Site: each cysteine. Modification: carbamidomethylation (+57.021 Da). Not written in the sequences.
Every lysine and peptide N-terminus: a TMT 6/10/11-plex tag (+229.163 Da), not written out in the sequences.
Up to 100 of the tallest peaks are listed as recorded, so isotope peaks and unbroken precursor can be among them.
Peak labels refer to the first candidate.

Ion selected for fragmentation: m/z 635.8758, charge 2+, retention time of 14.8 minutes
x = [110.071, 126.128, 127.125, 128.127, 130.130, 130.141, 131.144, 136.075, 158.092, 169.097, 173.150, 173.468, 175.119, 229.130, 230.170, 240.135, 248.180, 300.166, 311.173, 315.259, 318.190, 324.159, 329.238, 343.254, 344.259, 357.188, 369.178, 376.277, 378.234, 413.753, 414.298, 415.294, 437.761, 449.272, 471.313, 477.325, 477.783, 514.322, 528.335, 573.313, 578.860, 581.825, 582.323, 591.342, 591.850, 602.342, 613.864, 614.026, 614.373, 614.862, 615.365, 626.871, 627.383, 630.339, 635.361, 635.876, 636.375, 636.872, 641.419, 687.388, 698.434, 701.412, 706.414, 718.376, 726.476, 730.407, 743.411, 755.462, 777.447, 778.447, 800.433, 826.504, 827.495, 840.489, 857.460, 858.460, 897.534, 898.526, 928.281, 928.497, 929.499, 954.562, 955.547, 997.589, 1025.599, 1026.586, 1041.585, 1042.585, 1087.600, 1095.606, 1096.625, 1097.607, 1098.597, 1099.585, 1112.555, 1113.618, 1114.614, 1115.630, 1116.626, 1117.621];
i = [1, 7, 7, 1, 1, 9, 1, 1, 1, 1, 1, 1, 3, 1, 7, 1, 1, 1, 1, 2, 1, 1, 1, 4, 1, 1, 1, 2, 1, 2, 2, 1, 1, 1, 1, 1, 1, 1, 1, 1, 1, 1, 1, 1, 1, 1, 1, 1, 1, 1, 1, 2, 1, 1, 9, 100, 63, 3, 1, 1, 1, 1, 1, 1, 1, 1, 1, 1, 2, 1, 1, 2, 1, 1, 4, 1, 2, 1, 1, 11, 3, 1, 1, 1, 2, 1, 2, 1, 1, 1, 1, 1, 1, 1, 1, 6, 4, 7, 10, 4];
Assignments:
- 175.119: y1 +R
- 573.313: y7
- 630.339: y8 +G
- 743.411: y9 +L
- 800.433: y10 +G
- 857.460: y11 +G
- 928.497: y12 +A
- 343.254: b1 +I
- 414.298: b2 +A
- 471.313: b3 +G
- 528.335: b4 +G
- 641.419: b5 +L
- 698.434: b6 +G
- 755.462: b7 +G
- 826.504: b8 +A
- 897.534: b9 +A
- 954.562: b10 +G
- 1025.599: b11 +A
- 1096.625: b12 +A
- 158.092: y1-NH3
- 229.130: y2-NH3
- 300.166: y3-NH3
- 357.188: y4-NH3
- 315.259: a1
- 626.871: prec-H2O 2+
- 635.876: prec 2+
- 230.170: whole tag
- 126.128: reporter ion
- 127.125: reporter ion
- 128.127: reporter ion
- 130.130: reporter ion
- 130.141: reporter ion
- 131.144: reporter ion
- 344.259: b1 M+1
- 636.375: prec 2+ M+1
- 636.872: prec 2+ M+2
- 858.460: y11 M+1
- 929.499: y12 M+1
Leading candidate: IAGGLGGAAGAAR
How sure: confident
PTMs: only the fixed ones | Precursor error: +1.1 ppm | Intensity explained: 76% | Cleavages seen: 12 of 12 | From protein: Tyrosine specific protein phosphatases domain-containing protein (CHLRE_07g325724v5, A0A2K3DJD8) | Position in protein: 706-718 | Taxon: Chlamydomonas reinhardtii | Measured neutral mass: 1269.737 Da | Order not fixed by the main ion series: none

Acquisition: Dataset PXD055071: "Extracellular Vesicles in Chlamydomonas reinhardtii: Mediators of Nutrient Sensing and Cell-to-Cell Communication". Source species: Chlamydomonas reinhardtii. Recorded for this sample: material: extracellular vesicles from culture medium. The peptides come from proteins digested with trypsin. Acquired on Orbitrap Fusion with HCD.